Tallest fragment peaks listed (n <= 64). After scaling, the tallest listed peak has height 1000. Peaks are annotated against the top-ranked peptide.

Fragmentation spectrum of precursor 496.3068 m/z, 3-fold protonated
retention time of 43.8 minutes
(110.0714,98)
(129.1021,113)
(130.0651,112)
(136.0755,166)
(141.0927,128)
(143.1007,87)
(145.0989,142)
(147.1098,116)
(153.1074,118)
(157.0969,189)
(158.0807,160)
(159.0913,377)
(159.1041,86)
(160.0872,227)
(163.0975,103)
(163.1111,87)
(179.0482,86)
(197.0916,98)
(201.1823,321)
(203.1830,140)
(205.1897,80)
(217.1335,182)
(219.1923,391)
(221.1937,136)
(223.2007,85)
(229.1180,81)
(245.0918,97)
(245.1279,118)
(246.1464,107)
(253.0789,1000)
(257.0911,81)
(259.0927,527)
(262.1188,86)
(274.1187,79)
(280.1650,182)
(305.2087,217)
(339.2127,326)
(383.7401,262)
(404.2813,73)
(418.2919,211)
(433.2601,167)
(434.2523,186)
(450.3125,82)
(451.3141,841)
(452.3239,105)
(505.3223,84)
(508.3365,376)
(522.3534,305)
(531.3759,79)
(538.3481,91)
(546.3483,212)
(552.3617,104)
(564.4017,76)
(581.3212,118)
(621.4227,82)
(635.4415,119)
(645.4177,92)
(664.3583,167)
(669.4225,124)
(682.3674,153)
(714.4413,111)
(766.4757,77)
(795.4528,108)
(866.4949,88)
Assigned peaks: 451.3141 (y1 +K(+304.21)), 508.3365 (y2 +G), 621.4227 (y3 +L), 434.2523 (b1 +(+304.21)-E), 581.3212 (b2 +F), 682.3674 (b3 +T), 795.4528 (b4 +L), 866.4949 (b5 +A), 664.3583 (b3-H2O), 305.2087 (tag ion)
Sequence: (+304.21)-EFTLALGK(+304.21) [99%]
Modified residues: an iTRAQ 8-plex tag on the N-terminus and an iTRAQ 8-plex tag on K8
Molecular formula: C55[13C]14H115N15[15N]2O18
Calculated monoisotopic mass: 1485.9016 Da
Error: -2.1 ppm
Neutral mass: 1485.899 Da
Stretches of unproven order: none

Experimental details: Taxonomy: Penaeus vannamei. Experimental condition: material: hepatopancreas; treatment: white spot syndrome virus infection; time: 12 h post infection. Proteins were subjected to digestion with trypsin. Instrument = Q Exactive HF.